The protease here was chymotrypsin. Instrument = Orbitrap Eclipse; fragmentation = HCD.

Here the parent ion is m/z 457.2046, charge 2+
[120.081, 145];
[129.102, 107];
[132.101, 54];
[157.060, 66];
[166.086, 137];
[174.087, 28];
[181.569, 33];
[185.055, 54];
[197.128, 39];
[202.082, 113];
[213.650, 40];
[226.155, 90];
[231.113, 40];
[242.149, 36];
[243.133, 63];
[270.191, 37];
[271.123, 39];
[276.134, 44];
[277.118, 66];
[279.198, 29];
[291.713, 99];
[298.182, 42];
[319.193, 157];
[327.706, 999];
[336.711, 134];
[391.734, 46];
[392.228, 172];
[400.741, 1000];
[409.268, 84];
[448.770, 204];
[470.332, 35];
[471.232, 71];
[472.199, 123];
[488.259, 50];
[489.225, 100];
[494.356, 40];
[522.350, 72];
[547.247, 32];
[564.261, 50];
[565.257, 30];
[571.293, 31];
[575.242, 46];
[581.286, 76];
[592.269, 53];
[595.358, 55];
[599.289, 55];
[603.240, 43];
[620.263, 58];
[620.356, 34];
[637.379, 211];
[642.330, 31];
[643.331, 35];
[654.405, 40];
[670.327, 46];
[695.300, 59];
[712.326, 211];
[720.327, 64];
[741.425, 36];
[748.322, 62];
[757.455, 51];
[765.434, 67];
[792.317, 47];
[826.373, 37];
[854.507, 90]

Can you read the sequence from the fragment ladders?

Charge 2+ and m/z 457.2046 put the neutral mass of the precursor at 912.395 Da.

We read the y series from the C-terminus, starting from water plus a proton (19.018):
y1 166.086: +147.068 = F
y? 581.286: +415.200 = residues not identified by this step
y? 712.326: +131.040 = M
y? 826.373: +114.047 = N
From the last y ion to the whole peptide (MH+): 87.03 = S

We read the b series from the N-terminus, starting from a proton (1.007):
b2 202.082: +201.075 = a mass that would fit N + S
b4 489.225: +287.143 = a mass that would fit M + R, or T + W
b5 620.263: +131.038 = M
b6 748.322: +128.059 = Q
Last b -> MH+ - H2O (whole peptide): 147.07 = F

Between the cleavages of b 489.225 and y 581.286, by the precursor mass: 156.10 = R

Match: SNMRMQF, calculated mass 912.395 Da.

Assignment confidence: 99%
Explained peaks:
120.081  Imm-F
166.086  y1
174.087  a2
185.055  b2-NH3
202.082  b2
276.134  y2-H2O
277.118  y2-NH3
472.199  b4-NH3
489.225  b4
547.247  internal MRMQ
564.261  y4-NH3
581.286  y4
592.269  a5
603.240  b5-NH3
620.263  b5
695.300  y5-NH3
712.326  y5
720.327  a6
748.322  b6
826.373  y6